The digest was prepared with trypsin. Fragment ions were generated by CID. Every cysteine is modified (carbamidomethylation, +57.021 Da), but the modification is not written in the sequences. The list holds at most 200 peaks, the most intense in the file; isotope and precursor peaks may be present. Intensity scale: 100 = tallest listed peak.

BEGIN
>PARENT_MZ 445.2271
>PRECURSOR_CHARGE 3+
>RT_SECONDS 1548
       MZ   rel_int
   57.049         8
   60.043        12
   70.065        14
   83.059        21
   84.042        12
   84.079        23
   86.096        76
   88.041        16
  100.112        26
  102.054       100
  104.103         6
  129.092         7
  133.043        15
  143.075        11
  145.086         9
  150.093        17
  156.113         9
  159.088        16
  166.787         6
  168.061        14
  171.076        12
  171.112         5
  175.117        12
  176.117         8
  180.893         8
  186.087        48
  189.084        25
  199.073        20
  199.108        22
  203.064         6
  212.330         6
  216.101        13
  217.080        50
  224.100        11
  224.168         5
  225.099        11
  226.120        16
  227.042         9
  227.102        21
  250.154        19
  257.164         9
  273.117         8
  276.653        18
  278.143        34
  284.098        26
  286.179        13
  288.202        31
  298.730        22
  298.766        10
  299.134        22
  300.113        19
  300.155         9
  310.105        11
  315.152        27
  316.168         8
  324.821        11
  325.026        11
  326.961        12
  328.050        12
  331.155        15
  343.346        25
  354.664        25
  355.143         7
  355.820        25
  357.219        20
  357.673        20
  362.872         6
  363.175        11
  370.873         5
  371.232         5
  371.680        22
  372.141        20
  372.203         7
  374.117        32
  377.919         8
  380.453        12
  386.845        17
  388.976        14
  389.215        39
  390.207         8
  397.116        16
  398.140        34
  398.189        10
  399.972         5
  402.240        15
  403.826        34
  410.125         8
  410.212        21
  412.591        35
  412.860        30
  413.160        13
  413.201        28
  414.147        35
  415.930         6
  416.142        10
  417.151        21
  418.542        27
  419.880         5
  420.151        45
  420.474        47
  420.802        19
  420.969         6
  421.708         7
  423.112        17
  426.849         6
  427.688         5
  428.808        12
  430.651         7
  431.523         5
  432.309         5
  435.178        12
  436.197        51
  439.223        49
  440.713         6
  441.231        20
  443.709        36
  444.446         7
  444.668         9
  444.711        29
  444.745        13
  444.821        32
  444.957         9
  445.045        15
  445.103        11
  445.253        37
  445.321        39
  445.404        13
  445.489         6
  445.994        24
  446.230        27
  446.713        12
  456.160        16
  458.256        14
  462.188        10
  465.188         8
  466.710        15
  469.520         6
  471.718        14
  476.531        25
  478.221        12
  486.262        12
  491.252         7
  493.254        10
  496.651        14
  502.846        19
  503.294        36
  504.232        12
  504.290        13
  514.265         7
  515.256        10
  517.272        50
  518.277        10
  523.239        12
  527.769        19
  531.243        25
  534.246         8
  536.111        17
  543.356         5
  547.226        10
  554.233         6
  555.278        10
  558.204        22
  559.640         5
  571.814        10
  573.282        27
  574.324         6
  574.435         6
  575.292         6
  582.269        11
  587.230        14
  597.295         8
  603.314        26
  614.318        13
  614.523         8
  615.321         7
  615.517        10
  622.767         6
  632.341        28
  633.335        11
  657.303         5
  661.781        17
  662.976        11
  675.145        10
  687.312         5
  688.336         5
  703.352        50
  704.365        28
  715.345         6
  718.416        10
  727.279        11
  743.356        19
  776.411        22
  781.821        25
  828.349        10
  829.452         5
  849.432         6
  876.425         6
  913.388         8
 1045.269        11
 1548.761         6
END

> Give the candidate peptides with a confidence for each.
DKIESEETNLR - very high

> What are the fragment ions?
y1+ at 175.117 | y2+ at 288.202 | y3+ at 402.240 | y4+ at 503.294 | y5+ at 632.341 | b3+ at 357.219 | b4+ at 486.262 | b5+ at 573.282 | b8++ at 466.710 | y5-H2O+ at 614.318 | y6-H2O+ at 743.356 | b2-H2O+ at 226.120 | b2-NH3+ at 227.102 | b5-H2O+ at 555.278 | b5-H2O++ at 278.143 | a1+ at 88.041 | a4+ at 458.256 | precursor-H2O+++ at 439.223 | S immonium at 60.043 | K-NH3 immonium at 84.079 | L/I immonium at 86.096 | E immonium at 102.054 | y5-H2O+ 13C at 615.321

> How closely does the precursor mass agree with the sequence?
The calculated value is m/z 445.2247, and the resulting error is +5.5 ppm.

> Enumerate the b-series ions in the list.
b3, b4, b5 and b8.